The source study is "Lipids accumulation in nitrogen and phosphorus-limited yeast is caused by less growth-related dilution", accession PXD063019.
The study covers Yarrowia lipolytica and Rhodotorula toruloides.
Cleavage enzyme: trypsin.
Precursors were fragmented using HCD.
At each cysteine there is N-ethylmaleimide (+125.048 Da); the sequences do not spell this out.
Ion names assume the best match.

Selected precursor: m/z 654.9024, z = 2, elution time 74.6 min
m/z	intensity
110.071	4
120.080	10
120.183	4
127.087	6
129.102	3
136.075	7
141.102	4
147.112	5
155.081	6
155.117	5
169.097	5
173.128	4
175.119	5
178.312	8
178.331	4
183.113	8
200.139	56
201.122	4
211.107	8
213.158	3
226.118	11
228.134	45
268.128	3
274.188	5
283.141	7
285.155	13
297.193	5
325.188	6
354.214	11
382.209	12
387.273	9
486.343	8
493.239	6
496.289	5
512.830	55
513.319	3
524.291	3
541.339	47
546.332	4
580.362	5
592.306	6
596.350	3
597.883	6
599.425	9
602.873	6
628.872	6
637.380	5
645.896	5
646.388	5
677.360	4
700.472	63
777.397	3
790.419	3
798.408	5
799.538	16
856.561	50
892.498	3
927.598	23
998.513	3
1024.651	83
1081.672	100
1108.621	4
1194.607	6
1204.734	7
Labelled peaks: 175.119 (y1 +R), 274.188 (y2 +V), 387.273 (y3 +I), 486.343 (y4 +V), 599.425 (y5 +L), 700.472 (y6 +T), 799.538 (y7 +V), 856.561 (y8 +G), 927.598 (y9 +A), 1024.651 (y10 +P), 512.830 (y10 2+), 1081.672 (y11 +G), 541.339 (y11 2+), 597.883 (y12 2+ +L), 228.134 (b2 +NL), 285.155 (b3 +G), 382.209 (b4 +P), 211.107 (b2-NH3), 268.128 (b3-NH3), 493.239 (b6-NH3), 592.306 (b7-NH3), 200.139 (a2), 354.214 (a4), 645.896 (p-H2O 2+), 646.388 (p-NH3 2+), 127.087 (int GP-CO), 141.102 (int PA-CO), 155.081 (int GP), 169.097 (int PA), 173.128 (int VT-CO), 183.113 (int VT-H2O), 201.122 (int VT), 213.158 (int LV), 226.118 (int GPA), 283.141 (int GPAG), 325.188 (int PAGV)
Rank 1: NLGPAGVTLVIVR
Conf.: firm
Bond coverage: 12 of 12; Order not fixed by the main ion series: none